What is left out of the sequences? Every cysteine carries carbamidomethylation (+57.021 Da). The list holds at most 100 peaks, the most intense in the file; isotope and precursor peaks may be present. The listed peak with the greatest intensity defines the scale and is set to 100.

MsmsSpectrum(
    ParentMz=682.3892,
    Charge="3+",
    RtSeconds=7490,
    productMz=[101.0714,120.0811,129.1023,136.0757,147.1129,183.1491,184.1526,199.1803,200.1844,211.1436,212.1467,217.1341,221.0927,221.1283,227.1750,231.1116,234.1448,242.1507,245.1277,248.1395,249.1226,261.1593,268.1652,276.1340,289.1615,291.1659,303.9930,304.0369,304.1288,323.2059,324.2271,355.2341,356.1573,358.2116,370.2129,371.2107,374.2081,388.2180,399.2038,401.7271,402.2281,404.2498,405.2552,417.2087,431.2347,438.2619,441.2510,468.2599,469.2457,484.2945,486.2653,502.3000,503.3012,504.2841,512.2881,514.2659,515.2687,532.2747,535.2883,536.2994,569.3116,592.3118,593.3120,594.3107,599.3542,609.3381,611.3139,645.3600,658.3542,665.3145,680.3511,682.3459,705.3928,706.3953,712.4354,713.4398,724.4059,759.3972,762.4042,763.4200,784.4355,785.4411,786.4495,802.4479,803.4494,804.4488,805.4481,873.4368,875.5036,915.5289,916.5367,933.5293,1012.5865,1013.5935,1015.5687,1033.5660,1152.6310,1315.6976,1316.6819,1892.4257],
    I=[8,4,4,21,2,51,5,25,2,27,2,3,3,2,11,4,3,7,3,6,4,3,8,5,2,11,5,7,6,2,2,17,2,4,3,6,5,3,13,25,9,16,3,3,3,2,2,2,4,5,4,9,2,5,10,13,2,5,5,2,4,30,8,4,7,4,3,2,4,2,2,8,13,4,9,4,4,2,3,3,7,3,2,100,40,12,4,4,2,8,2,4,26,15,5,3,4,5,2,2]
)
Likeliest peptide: LLQFPIYGTPLPLGMIGSK
Estimated confidence: high, 99%
Modified residues: none
Monoisotopic mass: 2044.1431 Da
Precursor mass error: +1.3 ppm
Matched intensity: 84%
Cleavages seen: 16 of 18
Protein match: Ribonuclease J (rnj, A0AAI8MQ03)
Measured neutral mass: 2044.146 Da
Residues whose order the peaks leave open: G8-T9
Matched peaks: 147.11 y1+ +K, 234.14 y2+ +S, 291.17 y3+ +G, 404.25 y4+ +I, 535.29 y5+ +M, 592.31 y6+ +G, 705.39 y7+ +L, 802.45 y8+ +P, 401.73 y8++, 915.53 y9+ +L, 1012.59 y10+ +P, 227.18 b2+ +LL, 355.23 b3+ +Q, 502.30 b4+ +F, 599.35 b5+ +P, 712.44 b6+ +I, 875.50 b7+ +Y, 1033.57 b9+ +GT, 129.10 y1-H2O+, 784.44 y8-H2O+, 1152.63 y12-H2O+, 1315.70 y13-H2O+, 1316.68 y13-NH3+, 658.35 y13-H2O++, 763.42 y15-H2O++, 484.29 b4-H2O+, 1015.57 b9-H2O+, 199.18 a2+, 183.15 int(PI-CO), 211.14 int(PI), 217.13 int(FP-CO), 221.09 int(YG), 242.15 int(LQ), 245.13 int(FP), 248.14 int(QF-CO), 268.17 int(PLG), 276.13 int(QF), 324.23 int(LPL), 358.21 int(FPI), 374.21 int(PIY), 399.20 int(PLGM), 512.29 int(PLGMI), 532.27 int(PIYGT), 569.31 int(PLGMIG), 609.34 int(PLPLGM), 101.07 imm Q, 120.08 imm F, 136.08 imm Y, 184.15 int(PI-CO) iso1, 200.18 a2+ iso1, 212.15 int(PI) iso1, 402.23 y8++ iso1, 405.26 y4+ iso1, 503.30 b4+ iso1, 593.31 y6+ iso1, 594.31 y6+ iso2, 706.40 y7+ iso1, 713.44 b6+ iso1, 785.44 y8-H2O+ iso1, 786.45 y8-H2O+ iso2, 803.45 y8+ iso1, 804.45 y8+ iso2, 805.45 y8+ iso3, 916.54 y9+ iso1, 1013.59 y10+ iso1

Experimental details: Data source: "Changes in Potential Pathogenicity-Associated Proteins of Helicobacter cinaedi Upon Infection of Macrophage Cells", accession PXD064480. Source organism: Helicobacter cinaedi CCUG 18818 = ATCC BAA-847. Conditions of this sample: strain: ATCC BAA-847. Protease: trypsin. Spectra were acquired on Q Exactive HF.